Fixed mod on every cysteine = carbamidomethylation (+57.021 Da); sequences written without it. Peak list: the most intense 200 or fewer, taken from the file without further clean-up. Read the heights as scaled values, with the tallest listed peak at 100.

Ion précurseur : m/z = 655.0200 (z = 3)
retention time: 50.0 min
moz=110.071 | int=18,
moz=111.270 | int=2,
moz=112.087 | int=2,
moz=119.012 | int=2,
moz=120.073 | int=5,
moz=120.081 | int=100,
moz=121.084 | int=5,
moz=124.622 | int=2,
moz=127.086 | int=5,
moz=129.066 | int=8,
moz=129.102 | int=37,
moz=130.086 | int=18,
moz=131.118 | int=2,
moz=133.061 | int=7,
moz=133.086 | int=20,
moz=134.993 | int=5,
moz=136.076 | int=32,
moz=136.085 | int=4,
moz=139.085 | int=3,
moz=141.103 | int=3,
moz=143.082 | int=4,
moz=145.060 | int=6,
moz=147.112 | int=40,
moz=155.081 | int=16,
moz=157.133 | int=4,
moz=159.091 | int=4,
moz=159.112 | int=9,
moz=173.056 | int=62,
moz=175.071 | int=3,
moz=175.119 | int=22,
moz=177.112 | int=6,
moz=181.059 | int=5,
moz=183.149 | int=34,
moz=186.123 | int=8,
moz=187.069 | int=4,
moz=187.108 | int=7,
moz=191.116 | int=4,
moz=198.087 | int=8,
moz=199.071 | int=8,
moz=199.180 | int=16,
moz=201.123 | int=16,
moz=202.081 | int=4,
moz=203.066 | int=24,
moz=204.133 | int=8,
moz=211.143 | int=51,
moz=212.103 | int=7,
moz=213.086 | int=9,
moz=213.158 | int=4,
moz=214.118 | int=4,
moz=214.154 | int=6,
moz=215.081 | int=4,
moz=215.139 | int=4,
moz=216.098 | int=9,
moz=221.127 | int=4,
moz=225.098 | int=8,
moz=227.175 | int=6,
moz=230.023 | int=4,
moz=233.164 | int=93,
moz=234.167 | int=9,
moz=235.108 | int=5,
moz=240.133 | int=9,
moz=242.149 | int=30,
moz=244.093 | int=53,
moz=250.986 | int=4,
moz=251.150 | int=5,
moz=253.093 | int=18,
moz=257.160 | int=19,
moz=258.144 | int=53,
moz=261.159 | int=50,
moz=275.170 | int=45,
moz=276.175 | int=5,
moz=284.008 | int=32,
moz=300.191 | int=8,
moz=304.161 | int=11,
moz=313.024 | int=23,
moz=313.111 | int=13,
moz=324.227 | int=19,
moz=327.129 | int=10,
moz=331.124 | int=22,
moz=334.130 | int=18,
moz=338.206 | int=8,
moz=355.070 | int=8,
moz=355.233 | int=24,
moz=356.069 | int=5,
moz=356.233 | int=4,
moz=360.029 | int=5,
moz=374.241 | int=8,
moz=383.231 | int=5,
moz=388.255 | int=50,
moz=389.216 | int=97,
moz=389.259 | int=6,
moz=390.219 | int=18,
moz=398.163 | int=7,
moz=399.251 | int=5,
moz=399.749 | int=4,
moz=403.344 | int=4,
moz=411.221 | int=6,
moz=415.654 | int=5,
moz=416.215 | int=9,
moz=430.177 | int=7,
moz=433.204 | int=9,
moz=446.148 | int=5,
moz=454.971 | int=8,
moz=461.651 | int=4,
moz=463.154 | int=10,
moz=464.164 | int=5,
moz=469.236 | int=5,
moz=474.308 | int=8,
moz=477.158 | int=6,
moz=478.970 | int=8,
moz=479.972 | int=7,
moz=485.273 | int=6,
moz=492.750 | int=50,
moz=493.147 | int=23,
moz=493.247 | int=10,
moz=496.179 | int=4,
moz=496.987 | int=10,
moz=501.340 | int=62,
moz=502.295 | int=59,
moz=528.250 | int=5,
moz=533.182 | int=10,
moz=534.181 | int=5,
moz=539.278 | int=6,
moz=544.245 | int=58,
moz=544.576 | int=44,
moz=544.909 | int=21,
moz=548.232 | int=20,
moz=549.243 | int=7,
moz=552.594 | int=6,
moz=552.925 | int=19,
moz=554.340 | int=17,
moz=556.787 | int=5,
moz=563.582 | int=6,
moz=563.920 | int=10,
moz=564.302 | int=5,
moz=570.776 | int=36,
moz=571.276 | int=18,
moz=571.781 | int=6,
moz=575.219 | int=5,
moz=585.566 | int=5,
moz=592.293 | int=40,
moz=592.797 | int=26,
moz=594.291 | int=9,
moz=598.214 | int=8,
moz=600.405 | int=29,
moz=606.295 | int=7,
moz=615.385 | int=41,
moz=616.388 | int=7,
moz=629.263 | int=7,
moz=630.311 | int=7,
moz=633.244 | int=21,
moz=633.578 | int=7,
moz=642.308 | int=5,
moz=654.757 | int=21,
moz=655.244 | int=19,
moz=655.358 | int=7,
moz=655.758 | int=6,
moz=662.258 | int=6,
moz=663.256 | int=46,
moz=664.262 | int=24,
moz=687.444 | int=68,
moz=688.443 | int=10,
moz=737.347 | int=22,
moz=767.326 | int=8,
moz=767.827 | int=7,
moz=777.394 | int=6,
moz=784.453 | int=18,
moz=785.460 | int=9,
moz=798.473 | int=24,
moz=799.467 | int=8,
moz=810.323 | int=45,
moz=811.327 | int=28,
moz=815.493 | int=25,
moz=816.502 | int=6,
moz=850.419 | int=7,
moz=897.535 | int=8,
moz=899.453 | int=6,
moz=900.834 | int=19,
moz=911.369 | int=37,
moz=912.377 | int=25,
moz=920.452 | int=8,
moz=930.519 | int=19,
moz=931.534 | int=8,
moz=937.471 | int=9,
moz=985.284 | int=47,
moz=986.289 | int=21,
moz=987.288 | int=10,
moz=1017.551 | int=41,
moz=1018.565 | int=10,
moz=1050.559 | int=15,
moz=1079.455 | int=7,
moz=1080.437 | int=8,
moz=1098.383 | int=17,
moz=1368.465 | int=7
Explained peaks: 120.081 imm(F), 121.084 imm(F) isotope, 129.102 y1-H2O, 130.086 y1-NH3, 147.112 y1, 233.164 a2, 234.167 a2 isotope, 257.160 y2-H2O, 258.144 y2-NH3, 261.159 b2, 275.170 y2, 276.175 y2 isotope, 300.191 int. SVL, 313.111 int. SDQ-H2O, 331.124 int. SDQ, 355.233 int. IQL, 356.233 int. IQL isotope, 388.255 y3, 389.216 b3, 389.259 y3 isotope, 390.219 b3 isotope, 399.251 y7-H2O++, 399.749 y7-H2O++ isotope, 446.148 int. DQSD, 474.308 a4, 485.273 b4-NH3, 501.340 y4, 502.295 b4, 564.302 y10-H2O++, 600.405 y5, 615.385 b5, 616.388 b5 isotope, 687.444 y6, 688.443 y6 isotope, 798.473 y7-NH3, 815.493 y7, 816.502 y7 isotope, 930.519 y8, 1017.551 y9
Interpretation: FIQLLSDQSDQSVLIQK with an M+1 precursor
Confidence: 80%
Alternative assignments: FIQLLSDQ(+0.98)SDQSVLIQK (10%)
Either deamidation, or the instrument picked a heavier isotope.
From protein: Importin-7 (IPO7, O95373)

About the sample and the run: The sample analysed here came from Homo sapiens. Protease used: trypsin. Fragmentation method: HCD.